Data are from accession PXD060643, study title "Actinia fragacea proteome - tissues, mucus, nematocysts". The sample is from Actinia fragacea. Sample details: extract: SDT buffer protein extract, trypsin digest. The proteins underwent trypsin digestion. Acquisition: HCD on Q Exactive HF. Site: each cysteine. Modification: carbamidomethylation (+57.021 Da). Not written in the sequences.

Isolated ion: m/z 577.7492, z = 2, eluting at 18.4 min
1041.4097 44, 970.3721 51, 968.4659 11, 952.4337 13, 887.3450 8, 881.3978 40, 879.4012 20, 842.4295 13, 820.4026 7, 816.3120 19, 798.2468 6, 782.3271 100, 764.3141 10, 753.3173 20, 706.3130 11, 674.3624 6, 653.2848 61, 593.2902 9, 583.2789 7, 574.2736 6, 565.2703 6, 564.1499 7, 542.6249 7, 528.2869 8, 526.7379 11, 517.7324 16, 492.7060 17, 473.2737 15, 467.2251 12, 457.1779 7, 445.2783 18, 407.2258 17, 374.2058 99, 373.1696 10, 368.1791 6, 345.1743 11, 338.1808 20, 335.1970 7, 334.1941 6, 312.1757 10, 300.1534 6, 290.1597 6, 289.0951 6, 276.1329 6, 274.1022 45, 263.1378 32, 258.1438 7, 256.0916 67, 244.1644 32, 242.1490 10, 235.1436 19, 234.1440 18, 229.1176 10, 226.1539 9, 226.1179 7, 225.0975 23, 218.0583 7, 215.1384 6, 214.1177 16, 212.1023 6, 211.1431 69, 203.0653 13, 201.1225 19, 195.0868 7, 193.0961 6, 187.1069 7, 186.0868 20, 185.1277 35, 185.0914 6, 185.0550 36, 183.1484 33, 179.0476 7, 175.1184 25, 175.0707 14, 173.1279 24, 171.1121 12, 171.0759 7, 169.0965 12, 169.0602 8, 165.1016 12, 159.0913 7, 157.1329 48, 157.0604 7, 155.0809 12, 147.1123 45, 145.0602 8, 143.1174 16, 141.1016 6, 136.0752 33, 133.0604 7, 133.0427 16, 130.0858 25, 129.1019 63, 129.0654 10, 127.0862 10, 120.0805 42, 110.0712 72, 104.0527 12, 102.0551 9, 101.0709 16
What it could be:
1) IAGCCADYPK, 0.99
Modified residues: only the fixed ones | Share of listed intensity explained: 24% | Cleavages seen: 8 of 9 | From protein: Uncharacterized protein LOC116307656 (LOC116307656, A0A6P8J2K8) | Residues: 129-138 | Observed mass: 1153.484 Da | Stretches of unproven order: A6-D7
Interpreted peaks:
- y(1), 147.1123
- y(2), 244.1644
- y(3), 407.2258
- y(5), 593.2902
- y(6), 753.3173
- y(7)++, 457.1779
- y(8), 970.3721
- y(9), 1041.4097
- b(2), 185.1277
- b(3), 242.1490
- y(1)-H2O, 129.1019
- y(1)-NH3, 130.0858
- y(2)-H2O, 226.1539
- a(2), 157.1329
- Imm-C(cam), 133.0427
- Imm-Y, 136.0752